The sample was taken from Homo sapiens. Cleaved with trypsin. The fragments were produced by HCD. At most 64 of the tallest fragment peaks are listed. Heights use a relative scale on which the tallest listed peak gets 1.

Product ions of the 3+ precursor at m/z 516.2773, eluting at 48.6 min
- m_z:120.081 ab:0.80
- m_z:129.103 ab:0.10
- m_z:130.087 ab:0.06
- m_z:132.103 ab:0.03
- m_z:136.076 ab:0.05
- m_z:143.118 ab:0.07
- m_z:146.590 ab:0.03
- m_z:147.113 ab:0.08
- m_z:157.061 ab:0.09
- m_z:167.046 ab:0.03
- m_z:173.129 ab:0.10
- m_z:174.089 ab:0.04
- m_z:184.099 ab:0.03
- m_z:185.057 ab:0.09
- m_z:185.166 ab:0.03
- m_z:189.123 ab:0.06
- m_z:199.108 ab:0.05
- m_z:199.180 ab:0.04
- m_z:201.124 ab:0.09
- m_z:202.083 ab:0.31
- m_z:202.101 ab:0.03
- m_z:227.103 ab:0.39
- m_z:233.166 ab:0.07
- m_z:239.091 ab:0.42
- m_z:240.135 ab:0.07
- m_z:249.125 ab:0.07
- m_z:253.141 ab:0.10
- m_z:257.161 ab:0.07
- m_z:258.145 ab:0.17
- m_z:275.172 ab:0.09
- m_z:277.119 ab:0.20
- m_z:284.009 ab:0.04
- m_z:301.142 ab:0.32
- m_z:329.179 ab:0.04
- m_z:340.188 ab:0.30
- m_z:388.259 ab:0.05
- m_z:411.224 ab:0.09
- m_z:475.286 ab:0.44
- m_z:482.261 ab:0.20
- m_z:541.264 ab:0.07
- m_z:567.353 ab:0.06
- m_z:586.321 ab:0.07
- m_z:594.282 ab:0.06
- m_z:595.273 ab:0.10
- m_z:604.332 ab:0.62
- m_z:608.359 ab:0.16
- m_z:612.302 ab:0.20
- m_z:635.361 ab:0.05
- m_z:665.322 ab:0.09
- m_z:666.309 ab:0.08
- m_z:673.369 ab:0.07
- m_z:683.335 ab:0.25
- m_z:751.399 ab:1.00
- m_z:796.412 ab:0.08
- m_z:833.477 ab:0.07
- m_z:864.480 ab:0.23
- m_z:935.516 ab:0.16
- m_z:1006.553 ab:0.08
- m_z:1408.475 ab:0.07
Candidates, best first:
  SNPELAALFESIQK	50%
  SNPELAAIFESIQK	50%
Observed mass: 1545.810 Da
Annotation under the best match:
F immonium 120.081
y1-H2O 129.103
y1-NH3 130.087
y1 147.113
SI-CO internal 173.129
a2 174.089
b2-NH3 185.057
PE-CO internal 199.108
SI internal 201.124
b2 202.083
PE internal 227.103
FE-CO internal 249.125
y2-H2O 257.161
y2-NH3 258.145
y2 275.172
FE internal 277.119
SIQ internal 329.179
PEL internal 340.188
y3 388.259
PELA internal 411.224
y4 475.286
PELAA internal 482.261
b5 541.264
y5-H2O 586.321
b6-H2O 594.282
b6-NH3 595.273
y5 604.332
b6 612.302
b7-H2O 665.322
b7-NH3 666.309
y12^2+ 673.369
b7 683.335
y6 751.399
b8 796.412
y7 864.480
y8 935.516
y9 1006.553